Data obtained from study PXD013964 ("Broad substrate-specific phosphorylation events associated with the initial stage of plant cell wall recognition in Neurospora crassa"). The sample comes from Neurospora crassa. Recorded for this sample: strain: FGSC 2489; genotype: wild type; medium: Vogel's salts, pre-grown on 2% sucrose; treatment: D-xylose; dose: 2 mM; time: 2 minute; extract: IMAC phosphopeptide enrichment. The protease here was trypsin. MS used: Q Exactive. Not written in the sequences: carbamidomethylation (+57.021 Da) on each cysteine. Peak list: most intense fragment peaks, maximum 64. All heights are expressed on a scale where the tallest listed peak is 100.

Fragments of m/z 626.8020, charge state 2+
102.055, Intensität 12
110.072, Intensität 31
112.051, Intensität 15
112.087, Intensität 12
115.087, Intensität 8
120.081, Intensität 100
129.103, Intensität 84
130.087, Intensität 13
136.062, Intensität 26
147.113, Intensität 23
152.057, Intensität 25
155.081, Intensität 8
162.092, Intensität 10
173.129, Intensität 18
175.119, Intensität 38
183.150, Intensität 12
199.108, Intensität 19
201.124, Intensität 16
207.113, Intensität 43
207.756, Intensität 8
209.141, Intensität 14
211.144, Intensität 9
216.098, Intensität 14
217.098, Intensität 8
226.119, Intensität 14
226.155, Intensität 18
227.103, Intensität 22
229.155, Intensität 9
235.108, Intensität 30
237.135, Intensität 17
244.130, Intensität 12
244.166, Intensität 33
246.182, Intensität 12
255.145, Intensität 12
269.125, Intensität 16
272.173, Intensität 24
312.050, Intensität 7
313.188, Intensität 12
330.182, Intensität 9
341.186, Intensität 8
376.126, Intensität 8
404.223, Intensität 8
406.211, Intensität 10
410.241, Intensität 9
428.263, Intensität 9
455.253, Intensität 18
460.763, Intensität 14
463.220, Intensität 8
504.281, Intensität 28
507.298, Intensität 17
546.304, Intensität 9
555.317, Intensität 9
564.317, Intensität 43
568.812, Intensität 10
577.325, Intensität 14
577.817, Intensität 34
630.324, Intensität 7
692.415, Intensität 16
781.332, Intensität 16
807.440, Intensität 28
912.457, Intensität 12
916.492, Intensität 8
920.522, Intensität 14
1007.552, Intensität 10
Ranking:
#1 FSLDKGPPS[Phospho]PK, probability 0.99
PTMs: phosphorylation on S9
Calculated mass: 1251.5901 Da
Precursor error: -0.5 ppm
Cleavages seen: 4 of 10
Source protein: non-specific serine/threonine protein kinase (stk-38, Q7SBC1)
Protein's organism: Neurospora crassa
Neutral mass: 1251.589 Da
Order not fixed by the main ion series: F1-S2, L3-D4, K5-S9
Matched peaks: {"imm(F)": 120.081, "y1-H2O": 129.103, "a2": 207.113, "y6-H3PO4": 564.317, "precursor-H3PO4(2+)": 577.817, "y2": 244.166, "b2": 235.108, "y10-H3PO4(2+)": 504.281, "y8-H3PO4": 807.440, "y1": 147.113, "internal SL-CO": 173.129, "y2-H2O": 226.155, "y5-H3PO4": 507.298, "y7-H3PO4": 692.415, "internal SL": 201.124, "y9-H3PO4": 920.522, "y9-H3PO4(2+)": 460.763, "y1-NH3": 130.087, "internal DK": 244.130, "y3-H3PO4": 313.188, "y10-H3PO4": 1007.552, "b3-H2O": 330.182, "y4-H3PO4": 410.241, "b2-H2O": 217.098, "y8-H3PO4(2+)": 404.223, "internal GP": 155.081, "b4": 463.220, "b6-H2O": 630.324}